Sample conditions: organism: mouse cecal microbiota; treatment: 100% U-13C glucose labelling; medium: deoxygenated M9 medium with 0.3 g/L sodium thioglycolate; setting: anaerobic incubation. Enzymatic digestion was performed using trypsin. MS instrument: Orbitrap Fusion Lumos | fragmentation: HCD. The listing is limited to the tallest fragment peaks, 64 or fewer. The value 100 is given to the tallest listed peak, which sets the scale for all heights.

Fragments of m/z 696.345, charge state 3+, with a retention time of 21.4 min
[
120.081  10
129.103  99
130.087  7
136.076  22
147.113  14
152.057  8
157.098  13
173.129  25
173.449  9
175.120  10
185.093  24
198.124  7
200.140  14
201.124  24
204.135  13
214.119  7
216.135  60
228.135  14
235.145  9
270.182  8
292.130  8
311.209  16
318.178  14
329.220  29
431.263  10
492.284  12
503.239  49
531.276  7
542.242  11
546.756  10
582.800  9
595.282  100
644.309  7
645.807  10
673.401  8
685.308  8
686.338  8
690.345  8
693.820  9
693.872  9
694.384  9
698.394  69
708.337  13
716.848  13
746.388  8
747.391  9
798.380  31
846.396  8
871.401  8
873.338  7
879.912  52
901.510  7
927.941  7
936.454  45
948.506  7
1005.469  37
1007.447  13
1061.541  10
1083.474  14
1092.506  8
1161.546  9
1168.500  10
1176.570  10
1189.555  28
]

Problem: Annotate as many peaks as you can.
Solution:
y(1) +K: 147.113
y(2) +G: 204.135
y(3) +N: 318.178
y(4) +L: 431.263
y(6) +NK: 673.401
y(8) +DL: 901.510
y(9) +C(cam): 1061.541
y(9)²⁺: 531.276
y(10) +D: 1176.570
y(12)²⁺ +QQ: 716.848
y(13)²⁺ +Y: 798.380
y(14)²⁺ +Y: 879.912
y(15)²⁺ +I: 936.454
b(2) +SK: 216.135
b(3) +I: 329.220
b(4) +Y: 492.284
y(1)-H2O: 129.103
y(1)-NH3: 130.087
y(11)-NH3²⁺: 644.309
y(12)-NH3²⁺: 708.337
y(14)-NH3²⁺: 871.401
y(15)-NH3²⁺: 927.941
b(2)-H2O: 198.124
b(3)-H2O: 311.209
p-H2O³⁺: 690.345
Y immonium: 136.076

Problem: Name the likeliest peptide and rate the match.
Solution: {"SKIYYQQDC(cam)DLNKLNGK": "secure, 99%"}

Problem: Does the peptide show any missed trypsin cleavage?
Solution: 2, located after K2 and K13.

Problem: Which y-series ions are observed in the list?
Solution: y1, y2, y3, y4, y6, y8, y9, y10, y12, y13, y14 and y15.